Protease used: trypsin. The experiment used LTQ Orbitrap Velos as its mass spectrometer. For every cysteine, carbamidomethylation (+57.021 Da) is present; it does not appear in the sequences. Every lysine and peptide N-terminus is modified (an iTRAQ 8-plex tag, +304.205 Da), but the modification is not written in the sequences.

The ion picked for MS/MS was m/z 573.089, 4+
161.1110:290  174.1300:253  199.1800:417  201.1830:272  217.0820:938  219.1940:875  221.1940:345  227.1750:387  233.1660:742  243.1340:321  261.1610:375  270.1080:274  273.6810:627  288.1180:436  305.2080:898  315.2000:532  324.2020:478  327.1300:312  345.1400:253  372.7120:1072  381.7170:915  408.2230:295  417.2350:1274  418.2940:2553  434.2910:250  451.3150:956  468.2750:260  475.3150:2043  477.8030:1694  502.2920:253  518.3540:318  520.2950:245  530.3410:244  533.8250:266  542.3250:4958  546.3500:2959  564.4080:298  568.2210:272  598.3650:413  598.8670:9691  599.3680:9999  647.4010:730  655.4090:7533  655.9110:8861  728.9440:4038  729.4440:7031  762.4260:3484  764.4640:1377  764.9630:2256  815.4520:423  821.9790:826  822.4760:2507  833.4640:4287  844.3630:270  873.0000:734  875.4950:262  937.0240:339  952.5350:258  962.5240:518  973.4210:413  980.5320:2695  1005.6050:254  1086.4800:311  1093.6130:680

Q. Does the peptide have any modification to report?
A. No.

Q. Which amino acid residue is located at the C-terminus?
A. Lysine [K].

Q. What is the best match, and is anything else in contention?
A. LGATDAFLLESIFRK
Probability correct: 99%

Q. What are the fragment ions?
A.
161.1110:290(unknown)  174.1300:253(unknown)  199.1800:417(internal LL-CO)  201.1830:272(unknown)  217.0820:938(internal TD)  219.1940:875(unknown)  221.1940:345(unknown)  227.1750:387(internal LL)  233.1660:742(internal FL-CO)  243.1340:321(internal LE)  261.1610:375(internal FL)  270.1080:274(internal ATD-H2O)  273.6810:627(unknown)  288.1180:436(internal ATD)  305.2080:898(unknown)  315.2000:532(unknown)  324.2020:478(unknown)  327.1300:312(unknown)  345.1400:253(internal GATD)  372.7120:1072(unknown)  381.7170:915(unknown)  408.2230:295(unknown)  417.2350:1274(unknown)  418.2940:2553(b1)  434.2910:250(y4 2+)  451.3150:956(y1)  468.2750:260(unknown)  475.3150:2043(b2)  477.8030:1694(y5 2+)  502.2920:253(unknown)  518.3540:318(a3)  520.2950:245(unknown)  530.3410:244(unknown)  533.8250:266(unknown)  542.3250:4958(y6 2+)  546.3500:2959(b3)  564.4080:298(unknown)  568.2210:272(unknown)  598.3650:413(unknown)  598.8670:9691(y7 2+)  599.3680:9999(y7 2+ M+1)  647.4010:730(b4)  655.4090:7533(y8 2+)  655.9110:8861(y8 2+ M+1)  728.9440:4038(y9 2+)  729.4440:7031(y9 2+ M+1)  762.4260:3484(b5)  764.4640:1377(y10 2+)  764.9630:2256(y10 2+ M+1)  815.4520:423(b6-H2O)  821.9790:826(y11 2+)  822.4760:2507(unknown)  833.4640:4287(b6)  844.3630:270(unknown)  873.0000:734(unknown)  875.4950:262(unknown)  937.0240:339(unknown)  952.5350:258(a7)  962.5240:518(b7-H2O)  973.4210:413(unknown)  980.5320:2695(b7)  1005.6050:254(unknown)  1086.4800:311(unknown)  1093.6130:680(b8)

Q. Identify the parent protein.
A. SET domain-containing protein (PTTT1_LOCUS1193, A0A8J9SD01), residues 403 to 417.